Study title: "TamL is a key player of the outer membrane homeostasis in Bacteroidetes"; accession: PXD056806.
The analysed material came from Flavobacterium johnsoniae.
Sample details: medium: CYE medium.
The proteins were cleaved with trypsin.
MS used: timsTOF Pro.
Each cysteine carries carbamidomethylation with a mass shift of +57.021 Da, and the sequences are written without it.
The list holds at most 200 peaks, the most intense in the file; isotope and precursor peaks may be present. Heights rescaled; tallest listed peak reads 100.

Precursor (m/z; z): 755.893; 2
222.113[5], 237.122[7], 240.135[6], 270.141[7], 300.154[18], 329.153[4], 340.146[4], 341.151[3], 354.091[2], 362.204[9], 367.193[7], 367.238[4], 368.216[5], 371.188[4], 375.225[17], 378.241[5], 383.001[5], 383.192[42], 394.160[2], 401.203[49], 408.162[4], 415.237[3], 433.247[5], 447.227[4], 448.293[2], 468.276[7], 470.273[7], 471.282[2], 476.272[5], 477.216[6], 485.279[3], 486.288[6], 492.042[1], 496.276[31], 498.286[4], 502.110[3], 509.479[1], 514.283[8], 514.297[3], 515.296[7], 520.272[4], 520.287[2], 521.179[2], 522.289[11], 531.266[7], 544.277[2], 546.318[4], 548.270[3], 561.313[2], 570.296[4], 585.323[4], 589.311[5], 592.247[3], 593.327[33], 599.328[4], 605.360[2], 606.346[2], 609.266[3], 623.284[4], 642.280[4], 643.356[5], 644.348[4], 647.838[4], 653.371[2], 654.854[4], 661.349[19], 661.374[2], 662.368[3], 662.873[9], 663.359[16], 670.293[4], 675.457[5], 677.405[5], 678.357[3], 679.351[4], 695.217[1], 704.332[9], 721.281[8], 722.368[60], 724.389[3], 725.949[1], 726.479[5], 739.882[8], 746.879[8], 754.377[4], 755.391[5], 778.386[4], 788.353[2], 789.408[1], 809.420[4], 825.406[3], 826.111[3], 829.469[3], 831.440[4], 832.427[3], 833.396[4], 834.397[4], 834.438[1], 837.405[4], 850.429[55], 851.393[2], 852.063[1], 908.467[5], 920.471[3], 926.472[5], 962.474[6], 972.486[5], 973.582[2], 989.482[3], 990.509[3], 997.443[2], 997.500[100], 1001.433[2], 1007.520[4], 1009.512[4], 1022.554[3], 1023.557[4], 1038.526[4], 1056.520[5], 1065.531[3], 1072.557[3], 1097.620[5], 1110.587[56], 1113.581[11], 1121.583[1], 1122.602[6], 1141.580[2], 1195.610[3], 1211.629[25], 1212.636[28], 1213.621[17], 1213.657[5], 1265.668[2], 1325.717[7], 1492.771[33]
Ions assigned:
b3 300.154
internal TLF 362.204
y3 375.225
b4-H2O 383.192
b4 401.203
b5-H2O 496.276
b5 514.283
y4 522.289
y5 593.327
b6-H2O 643.356
b6 661.349
y11++ 662.873
y6 722.368
precursor-H2O++ 746.879
b7 789.408
y7-H2O 832.427
y7-NH3 833.396
y7-NH3 13C 834.397
y7 850.429
b9-NH3 972.486
b9 989.482
y8 997.500
y9 1110.587
y10 1211.629
y10 13C 1212.636
Sequence: DALTLFQQ[Deamidated]AFDLK
Estimated probability: 0.99
PTMs: deamidation on Q8
Elemental formula: C70H107N15O22
Monoisotopic mass: 1509.7715 Da
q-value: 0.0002
Neutral mass: 1509.771 Da